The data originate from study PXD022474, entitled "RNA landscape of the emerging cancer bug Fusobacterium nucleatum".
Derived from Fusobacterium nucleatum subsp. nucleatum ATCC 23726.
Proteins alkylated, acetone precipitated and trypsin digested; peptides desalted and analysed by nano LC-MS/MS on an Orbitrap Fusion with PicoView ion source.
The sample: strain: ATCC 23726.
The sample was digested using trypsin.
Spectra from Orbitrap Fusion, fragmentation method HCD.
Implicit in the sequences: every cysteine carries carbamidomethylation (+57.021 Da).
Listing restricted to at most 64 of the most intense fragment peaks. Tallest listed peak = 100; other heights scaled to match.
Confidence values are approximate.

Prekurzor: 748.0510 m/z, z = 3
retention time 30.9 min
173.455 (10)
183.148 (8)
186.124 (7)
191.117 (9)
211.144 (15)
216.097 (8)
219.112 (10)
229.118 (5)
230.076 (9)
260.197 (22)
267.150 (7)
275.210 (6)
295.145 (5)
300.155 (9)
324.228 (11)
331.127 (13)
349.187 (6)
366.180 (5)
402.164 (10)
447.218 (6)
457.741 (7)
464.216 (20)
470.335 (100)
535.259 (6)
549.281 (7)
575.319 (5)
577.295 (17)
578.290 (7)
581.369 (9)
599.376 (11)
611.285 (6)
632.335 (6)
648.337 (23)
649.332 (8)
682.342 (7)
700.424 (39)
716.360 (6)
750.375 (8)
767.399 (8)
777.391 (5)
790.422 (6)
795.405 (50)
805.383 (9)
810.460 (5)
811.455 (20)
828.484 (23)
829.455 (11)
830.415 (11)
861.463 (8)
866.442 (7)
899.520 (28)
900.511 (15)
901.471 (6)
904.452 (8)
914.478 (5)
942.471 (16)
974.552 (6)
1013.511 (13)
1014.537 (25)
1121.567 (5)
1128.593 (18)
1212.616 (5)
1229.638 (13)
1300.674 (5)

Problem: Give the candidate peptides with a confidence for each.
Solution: YGKDIAFFATNDAQTEPLLK
P(correct): 0.85
Competing matches: YGKDIAFFATNDAQTEPLIK - 0.15
Leucine and isoleucine cannot be told apart here.

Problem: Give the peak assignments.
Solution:
y2 260.197
y4 470.335
y5 599.376
y6 700.424
y7 828.484
y8 899.520
y10 1128.593
y11 1229.638
y12 1300.674
b3 349.187
b4 464.216
b5 577.295
b6 648.337
b7 795.405
b8 942.471
b9 1013.511
y5-18 581.369
y7-17 811.455
y11-17 1212.616
b7-18 777.391
a8 914.478
parent^2 1121.567
internal-PL-28 183.148
internal-GK 186.124
internal-AF-28 191.117
internal-PL 211.144
internal-TN 216.097
internal-AF 219.112
internal-DI 229.118
internal-ND 230.076
internal-FF-28 267.150
internal-FF 295.145
internal-DIA 300.155
internal-PLL 324.228
internal-TND 331.127
internal-AFF 366.180
internal-ATND 402.164

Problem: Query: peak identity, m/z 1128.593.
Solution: m/z 1128.593 represents y10, namely the last 10 residues (NDAQTEPLLK), charge 1+.

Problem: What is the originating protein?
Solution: DUF3798 domain-containing protein (PSR69_01600, A0AAX3MB02), residues 247 to 266; number of other genes with the same peptide: 5.

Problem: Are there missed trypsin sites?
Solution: The peptide has 1, after K3.